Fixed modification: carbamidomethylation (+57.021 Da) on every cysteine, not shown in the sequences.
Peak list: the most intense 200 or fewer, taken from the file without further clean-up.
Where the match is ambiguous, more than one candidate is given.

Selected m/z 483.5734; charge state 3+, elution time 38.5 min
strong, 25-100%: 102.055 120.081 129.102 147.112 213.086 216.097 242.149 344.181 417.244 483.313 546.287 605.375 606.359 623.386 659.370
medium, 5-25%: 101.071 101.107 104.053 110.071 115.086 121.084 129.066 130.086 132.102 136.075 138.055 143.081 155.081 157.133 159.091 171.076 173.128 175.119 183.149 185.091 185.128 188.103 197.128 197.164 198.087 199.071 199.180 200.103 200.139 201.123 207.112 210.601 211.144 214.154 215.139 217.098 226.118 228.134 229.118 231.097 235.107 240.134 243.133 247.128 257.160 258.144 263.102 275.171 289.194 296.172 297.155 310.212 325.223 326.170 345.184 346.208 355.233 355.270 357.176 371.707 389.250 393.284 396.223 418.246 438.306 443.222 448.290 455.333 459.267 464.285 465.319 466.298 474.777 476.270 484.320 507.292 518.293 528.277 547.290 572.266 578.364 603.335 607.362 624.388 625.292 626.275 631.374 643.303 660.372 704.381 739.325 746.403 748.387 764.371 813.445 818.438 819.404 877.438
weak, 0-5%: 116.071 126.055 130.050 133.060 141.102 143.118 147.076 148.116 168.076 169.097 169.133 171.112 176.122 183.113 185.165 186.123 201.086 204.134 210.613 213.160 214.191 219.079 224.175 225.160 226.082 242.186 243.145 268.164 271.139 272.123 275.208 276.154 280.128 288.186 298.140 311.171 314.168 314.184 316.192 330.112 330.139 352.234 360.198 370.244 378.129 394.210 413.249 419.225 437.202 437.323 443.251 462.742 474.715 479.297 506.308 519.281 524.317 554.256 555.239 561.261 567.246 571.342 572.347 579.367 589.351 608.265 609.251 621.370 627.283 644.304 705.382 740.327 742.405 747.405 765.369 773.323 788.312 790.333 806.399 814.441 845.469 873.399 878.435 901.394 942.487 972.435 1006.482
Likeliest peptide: NTNLEAM(ox)LEAAQK
Probability: 0.99
Elemental formula: C59H101N17O23S
Intensity explained: 27%
Cleavages seen: 11 of 12
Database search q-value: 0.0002
Residues whose order the peaks leave open: N1-T2
Explained peaks:
imm Q 101.071
imm K 101.107
imm E 102.055
imm M 104.053
y1-H2O 129.102
y1-NH3 130.086
y1 147.112
y1+i 148.116
a2 188.103
b2-H2O 198.087
b2-NH3 199.071
b2 216.097
b2+i 217.098
y2-H2O 257.160
y2-NH3 258.144
AAQ internal 271.139
EAA internal 272.123
y2 275.171
LEA internal 314.168
b3 330.139
y3 346.208
NLE internal 357.176
y4 417.244
y4+i 418.246
b4 443.222
y5-H2O 528.277
y5 546.287
y5+i 547.290
b5-H2O 554.256
b5-NH3 555.239
b5 572.266
b6-H2O 625.292
b6-NH3 626.275
b6-NH3+i 627.283
b6 643.303
b6+i 644.304
y6 659.370
y6+i 660.372
y7-CH4SO 742.405
b7 790.333
y7 806.399
y8-CH4SO 813.445
y8 877.438
y8+i 878.435
y9-CH4SO 942.487
y9 1006.482

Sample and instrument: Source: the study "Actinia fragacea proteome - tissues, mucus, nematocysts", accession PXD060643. Sample organism: Actinia fragacea. Conditions of this sample: extract: SDT buffer protein extract, trypsin digest. The digestion used trypsin. Instrument for these spectra: Q Exactive HF.